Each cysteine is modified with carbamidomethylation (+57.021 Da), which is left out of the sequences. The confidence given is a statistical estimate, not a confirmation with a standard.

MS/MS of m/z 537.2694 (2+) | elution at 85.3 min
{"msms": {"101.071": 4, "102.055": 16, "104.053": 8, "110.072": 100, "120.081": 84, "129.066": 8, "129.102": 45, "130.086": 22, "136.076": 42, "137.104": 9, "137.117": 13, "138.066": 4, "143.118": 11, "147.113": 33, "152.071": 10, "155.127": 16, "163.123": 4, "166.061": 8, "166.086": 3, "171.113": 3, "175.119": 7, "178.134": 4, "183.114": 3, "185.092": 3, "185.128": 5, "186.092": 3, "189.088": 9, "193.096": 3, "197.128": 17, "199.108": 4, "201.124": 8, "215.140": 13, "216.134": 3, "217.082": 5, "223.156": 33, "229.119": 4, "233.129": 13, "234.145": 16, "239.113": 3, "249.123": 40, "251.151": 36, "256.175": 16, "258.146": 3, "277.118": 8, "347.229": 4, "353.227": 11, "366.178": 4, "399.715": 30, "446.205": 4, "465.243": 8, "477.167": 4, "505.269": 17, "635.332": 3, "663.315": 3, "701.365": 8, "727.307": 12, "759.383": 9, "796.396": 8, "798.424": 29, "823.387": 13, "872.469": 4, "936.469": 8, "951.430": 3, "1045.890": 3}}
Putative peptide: HLDVM(ox)DLSK
P(correct): 90%
Also possible: nothing close
PTMs: oxidation on M5; Mass error: +1.8 ppm; Explained intensity: 43%; Cleavages seen: 7 of 8; Precursor neutral mass: 1072.524 Da; Stretches of unproven order: M5-D6
Annotated peaks: 110.072 -> imm(H), 129.102 -> y1-18, 251.151 -> b2, 147.113 -> y1, 223.156 -> a2, 130.086 -> y1-17, 505.269 -> parent-64(2+), 234.145 -> y2, 823.387 -> y7, 233.129 -> b4(2+), 727.307 -> b6, 936.469 -> y8, 104.053 -> imm(M), 465.243 -> b4, 347.229 -> y3, 366.178 -> b3, 477.167 -> internal DVM(ox)D, 872.469 -> y8-64, 216.134 -> y2-18

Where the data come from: This one is from Homo sapiens. Formalin-fixed paraffin-embedded tumor tissues from 20 patients with diffuse large B-cell lymphoma were profiled by super-SILAC spike-in proteomics with hybrid label-free quantification to test whether protein expression segregates the cell-of-origin subtypes (ABC vs GCB). Each patient sample was fractionated into six strong anion exchange fractions, and support vector machines were used to select discriminating proteins. Peptide fragmentation: HCD.